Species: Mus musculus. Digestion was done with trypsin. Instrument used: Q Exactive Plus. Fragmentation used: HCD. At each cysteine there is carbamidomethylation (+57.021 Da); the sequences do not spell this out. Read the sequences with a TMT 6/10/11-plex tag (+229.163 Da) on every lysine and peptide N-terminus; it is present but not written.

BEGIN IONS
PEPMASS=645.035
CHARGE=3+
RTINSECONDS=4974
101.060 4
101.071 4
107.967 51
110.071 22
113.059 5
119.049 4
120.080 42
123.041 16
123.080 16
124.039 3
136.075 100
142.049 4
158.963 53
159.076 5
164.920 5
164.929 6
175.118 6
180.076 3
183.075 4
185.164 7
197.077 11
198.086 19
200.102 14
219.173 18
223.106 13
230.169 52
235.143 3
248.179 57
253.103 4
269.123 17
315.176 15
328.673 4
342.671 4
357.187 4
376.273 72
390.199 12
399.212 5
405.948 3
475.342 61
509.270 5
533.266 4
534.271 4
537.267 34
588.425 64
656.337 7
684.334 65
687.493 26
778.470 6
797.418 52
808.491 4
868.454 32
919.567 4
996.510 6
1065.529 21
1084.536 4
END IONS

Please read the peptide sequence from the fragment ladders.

At charge 3+, a precursor m/z of 645.035 gives a neutral mass of 1932.083 Da.

In the y series, reading runs from the C-terminus and begins at water plus a proton (19.018):
y1 376.273: +357.255 = K(+229.16)
y2 475.342: +99.069 = V
y3 588.425: +113.083 = L/I
y4 687.493: +99.068 = V
Last y ion to MH+: 1245.60 = an unresolved gap

The b ions, taken from the N-terminus, build up from a proton (1.007):
b1 390.199: +389.192 = C(+57.02) with the terminal +229.16
b2 537.267: +147.068 = F
b3 684.334: +147.067 = F
b4 797.418: +113.084 = L/I
b5 868.454: +71.036 = A
b6 996.510: +128.056 = Q

Between the cleavages of b 996.510 and y 687.493, by the precursor mass: 250.09 = a gap that could be S + Y

Result: CFFLAQ[250.09]VLVK, incomplete where a mass is shown. L is written for L/I.

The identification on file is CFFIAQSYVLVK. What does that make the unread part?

SY accounts for the 250.09 gap (calc. 250.095).
Calculated mass 1932.095 Da; observed 1932.083 Da.

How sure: secure, 99%
Matched peaks: 136.075 [imm Y], 376.273 [y1], 684.334 [b3], 588.425 [y3], 475.342 [y2], 797.418 [b4], 230.169 [cleaved tag], 120.080 [imm F], 537.267 [b2], 868.454 [b5], 687.493 [y4], 1065.529 [b7-H2O], 200.102 [int(AQ)], 390.199 [b1], 656.337 [a3], 996.510 [b6], 509.270 [a2], 101.071 [imm Q]